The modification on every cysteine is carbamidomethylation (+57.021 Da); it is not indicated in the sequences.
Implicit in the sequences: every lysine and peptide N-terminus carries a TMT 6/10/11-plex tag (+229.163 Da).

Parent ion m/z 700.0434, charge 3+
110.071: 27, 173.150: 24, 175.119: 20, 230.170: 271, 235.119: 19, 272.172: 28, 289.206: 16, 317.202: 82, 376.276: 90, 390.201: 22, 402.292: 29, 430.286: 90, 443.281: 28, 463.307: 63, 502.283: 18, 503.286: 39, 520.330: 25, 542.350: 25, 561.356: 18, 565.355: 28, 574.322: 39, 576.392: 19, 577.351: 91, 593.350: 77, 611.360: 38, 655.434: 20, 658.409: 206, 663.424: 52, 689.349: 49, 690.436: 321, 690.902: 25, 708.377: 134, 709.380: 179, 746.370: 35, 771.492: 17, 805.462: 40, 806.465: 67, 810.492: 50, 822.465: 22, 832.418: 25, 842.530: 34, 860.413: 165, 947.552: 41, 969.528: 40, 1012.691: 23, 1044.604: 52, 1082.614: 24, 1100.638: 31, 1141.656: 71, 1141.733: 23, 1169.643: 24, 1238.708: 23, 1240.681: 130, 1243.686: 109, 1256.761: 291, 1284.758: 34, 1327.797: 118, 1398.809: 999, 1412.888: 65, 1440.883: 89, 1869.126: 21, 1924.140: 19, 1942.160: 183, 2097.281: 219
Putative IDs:
* CLADGNPPPHFSISK | very high
Modified residues: only the fixed ones; Chemical formula: C88[13C]8H150N22[15N]2O26S; Precursor mass error: +0.0 ppm; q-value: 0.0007; Organism: Homo sapiens
Explained peaks: 110.071 Imm-H, 230.170 cleaved tag, 376.276 y1, 390.201 b1, 463.307 y2, 503.286 b2, 574.322 b3, 576.392 y3, 663.424 y4, 689.349 b4, 746.370 b5, 810.492 y5, 832.418 a6, 860.413 b6, 947.552 y6, 1044.604 y7, 1141.656 y8, 1238.708 y9

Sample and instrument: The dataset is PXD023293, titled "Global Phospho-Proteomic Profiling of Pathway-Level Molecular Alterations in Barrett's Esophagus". Sample: Homo sapiens. Conditions of this sample: material: esophageal biopsy; multiplexed: Barrett's esophagus, paired adjacent normal and non-Barrett's control biopsies. Protease for the digest: trypsin. Run on Q Exactive HF-X. The software merged each recognised isotope cluster into one peak at charge 1.